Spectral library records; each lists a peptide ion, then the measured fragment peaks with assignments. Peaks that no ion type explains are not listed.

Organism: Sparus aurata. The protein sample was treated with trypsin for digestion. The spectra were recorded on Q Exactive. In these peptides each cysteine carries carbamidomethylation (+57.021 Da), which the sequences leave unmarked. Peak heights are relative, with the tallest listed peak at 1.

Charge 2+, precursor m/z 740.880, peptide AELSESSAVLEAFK
102.055/0.29 imm E
120.081/0.56 imm F
129.102/0.49 y1-H2O
130.086/0.24 y1-NH3
147.113/0.50 y1
173.092/0.57 a2
201.087/1.00 b2
240.134/0.24 int. SAV-H2O
258.144/0.22 int. SAV
314.169/0.21 b3
607.344/0.19 y5
864.480/0.22 y8
951.513/0.35 y9
1080.554/0.20 y10
1167.589/0.40 y11
Confidence: very high, 99%

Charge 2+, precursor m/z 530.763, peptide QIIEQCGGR
84.044/0.26 imm E-H2O
86.096/1.00 imm L/I
101.071/0.31 a1
102.055/0.10 imm E
175.117/0.22 y1
214.153/0.34 a2
224.138/0.16 b2-H2O
242.148/0.14 b2
289.158/0.09 y3
449.187/0.13 y4
521.754/0.34 precursor-H2O^2
577.246/0.17 y5
706.287/0.35 y6
819.370/0.36 y7
Confidence: very high, 99%

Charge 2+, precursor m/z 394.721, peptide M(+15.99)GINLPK
70.066/0.29 imm P
84.081/0.23 imm K-NH3
86.097/1.00 imm L/I
129.102/0.21 y1-H2O
130.086/0.10 y1-NH3
147.112/0.18 y1
226.154/0.06 y2-H2O
244.165/0.19 y2
362.720/0.15 precursor-CH4SO^2
471.291/0.04 y4
481.275/0.05 b5-CH4SO
Confidence: very high, 99%